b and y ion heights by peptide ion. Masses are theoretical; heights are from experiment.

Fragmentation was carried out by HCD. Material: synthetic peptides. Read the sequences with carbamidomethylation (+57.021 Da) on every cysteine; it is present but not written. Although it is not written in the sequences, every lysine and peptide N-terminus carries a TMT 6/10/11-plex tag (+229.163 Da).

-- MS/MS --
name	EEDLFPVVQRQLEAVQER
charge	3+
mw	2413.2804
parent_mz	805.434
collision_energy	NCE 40
#m/e,I(rel) [%],annotation
175.119,64,y1
304.162,7,y2
359.213,18,b1
432.220,8,y3
488.255,14,b2
531.289,11,y4
564.810,3,y9²⁺
602.326,30,y5
603.282,100,b3
628.839,2,y10²⁺
678.373,3,y11²⁺
716.366,69,b4
721.896,5,b10²⁺
727.907,2,y12²⁺
731.368,14,y6
776.434,14,y13²⁺
785.925,2,b11²⁺
842.467,3,b12²⁺
844.452,16,y7
849.968,8,y14²⁺
863.435,82,b5
906.510,33,y15²⁺
906.988,55,b13²⁺
942.507,15,b14²⁺
960.488,6,b6
964.023,9,y16²⁺
972.511,20,y8
992.041,5,b15²⁺
1028.545,7,y17²⁺
1056.070,2,b16²⁺
1059.556,15,b7
1120.592,9,b17²⁺
1128.612,7,y9
1158.624,7,b8
1286.683,2,b9
1454.807,4,y12

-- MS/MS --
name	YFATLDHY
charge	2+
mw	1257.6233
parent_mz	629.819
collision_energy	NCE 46
#m/e,I(rel) [%],annotation
182.081,2,y1
319.140,23,y2
393.234,99,b1
434.167,4,y3
540.302,100,b2
611.339,94,b3
712.387,47,b4
825.471,5,b5
940.498,14,b6

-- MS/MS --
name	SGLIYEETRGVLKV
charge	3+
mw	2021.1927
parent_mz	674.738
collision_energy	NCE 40
#m/e,I(rel) [%],annotation
317.202,20,b1
374.224,31,b2
450.813,4,y6²⁺
475.344,35,y2
487.308,84,b3
501.337,80,y7²⁺
565.858,18,y8²⁺
588.428,41,y3
600.392,100,b4
630.380,5,y9²⁺
639.848,13,b9²⁺
687.497,10,y4
711.911,13,y10²⁺
744.518,47,y5
763.455,39,b5
768.453,9,y11²⁺
853.506,13,y13²⁺
892.498,40,b6
1021.540,28,b7
1422.815,8,y10

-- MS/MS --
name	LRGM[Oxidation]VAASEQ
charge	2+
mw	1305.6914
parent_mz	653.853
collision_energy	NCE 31
#m/e,I(rel) [%],annotation
147.076,65,y1
276.119,10,y2
363.151,11,y3
401.744,5,b5²⁺
434.188,6,y4
437.263,16,b6²⁺
472.781,27,b7²⁺
499.355,6,b2
505.225,4,y5
516.297,28,b8²⁺
580.818,100,b9²⁺
703.412,2,b4
802.481,5,b5
873.518,8,b6
944.555,16,b7
964.452,2,y9
1031.587,10,b8
1160.630,15,b9

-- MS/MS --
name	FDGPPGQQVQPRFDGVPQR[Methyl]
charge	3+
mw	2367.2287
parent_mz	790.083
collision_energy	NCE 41
#m/e,I(rel) [%],annotation
189.135,75,y1
317.193,4,y2
377.239,23,b1
414.246,23,y3
416.719,5,y7²⁺
492.266,100,b2
543.296,9,y9²⁺
549.287,89,b3
570.336,81,y5
607.325,6,y10²⁺
646.340,24,b4
685.363,7,y6
743.393,6,b5
768.910,5,b12²⁺
800.414,25,b6
832.431,8,y7
861.955,4,y15²⁺
899.957,10,b14²⁺
910.482,7,y16²⁺
928.473,32,b7
938.992,30,y17²⁺
1026.529,4,b17²⁺
1056.531,15,b8
1090.558,4,b18²⁺
1155.600,4,b9
1283.658,5,b10

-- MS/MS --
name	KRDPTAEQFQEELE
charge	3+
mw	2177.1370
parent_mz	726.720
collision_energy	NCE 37
#m/e,I(rel) [%],annotation
148.060,43,y1
261.145,33,y2
294.218,2,b1²⁺
372.268,5,b2²⁺
429.782,41,b3²⁺
528.832,5,b5²⁺
564.351,11,b6²⁺
587.428,5,b1
628.872,62,b7²⁺
692.901,100,b8²⁺
743.529,2,b2
766.435,43,b9²⁺
830.465,30,b10²⁺
858.556,23,b3
894.986,26,b11²⁺
959.507,13,b12²⁺
1256.736,4,b7
1384.795,2,b8

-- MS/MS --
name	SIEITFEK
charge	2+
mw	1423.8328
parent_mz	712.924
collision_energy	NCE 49
#m/e,I(rel) [%],annotation
317.202,100,b1
376.276,44,y1
430.286,44,b2
505.318,13,y2
559.329,88,b3
652.387,7,y3
672.413,15,b4
753.434,7,y4
773.461,8,b5